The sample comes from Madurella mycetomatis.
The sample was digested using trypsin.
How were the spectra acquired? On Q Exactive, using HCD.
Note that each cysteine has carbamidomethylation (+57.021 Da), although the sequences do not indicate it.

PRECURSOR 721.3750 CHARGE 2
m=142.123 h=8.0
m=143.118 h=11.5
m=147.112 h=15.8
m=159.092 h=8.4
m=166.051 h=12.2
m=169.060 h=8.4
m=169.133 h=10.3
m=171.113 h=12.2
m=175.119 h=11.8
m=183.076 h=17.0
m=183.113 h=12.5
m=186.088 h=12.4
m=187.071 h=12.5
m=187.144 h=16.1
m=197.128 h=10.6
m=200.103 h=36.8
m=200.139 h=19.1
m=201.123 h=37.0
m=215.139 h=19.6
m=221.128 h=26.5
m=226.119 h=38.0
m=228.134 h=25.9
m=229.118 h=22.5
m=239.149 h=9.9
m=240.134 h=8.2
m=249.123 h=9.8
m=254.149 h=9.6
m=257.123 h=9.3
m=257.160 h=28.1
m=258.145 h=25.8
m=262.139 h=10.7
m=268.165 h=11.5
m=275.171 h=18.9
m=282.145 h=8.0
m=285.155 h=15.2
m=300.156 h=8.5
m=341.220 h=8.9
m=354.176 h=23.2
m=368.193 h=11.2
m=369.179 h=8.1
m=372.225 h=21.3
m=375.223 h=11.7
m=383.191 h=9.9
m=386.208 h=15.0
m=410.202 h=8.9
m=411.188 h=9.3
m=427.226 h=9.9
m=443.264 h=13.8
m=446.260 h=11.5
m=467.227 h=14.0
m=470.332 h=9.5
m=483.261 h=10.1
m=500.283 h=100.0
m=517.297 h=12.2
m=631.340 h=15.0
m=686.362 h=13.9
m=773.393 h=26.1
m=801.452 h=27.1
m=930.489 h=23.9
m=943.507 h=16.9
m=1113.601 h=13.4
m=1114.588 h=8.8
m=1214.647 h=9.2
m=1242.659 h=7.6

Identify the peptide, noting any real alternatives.
AQEGLGISWPQQK
Estimated confidence: high

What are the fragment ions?
y1 147.11 | y2 275.17 | y4 500.28 | y5 686.36 | y6 773.39 | y8 943.51 | y10 1113.60 | b2 200.10 | y2-H2O 257.16 | y2-NH3 258.15 | y3-NH3 386.21 | b2-NH3 183.08 | internal GLG 228.13 | internal EGL-H2O 282.15 | internal EGL 300.16 | internal GLGI 341.22 | internal PQQ 354.18 | W immonium 159.09

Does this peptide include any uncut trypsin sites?
No site was missed.

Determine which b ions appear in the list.
b2.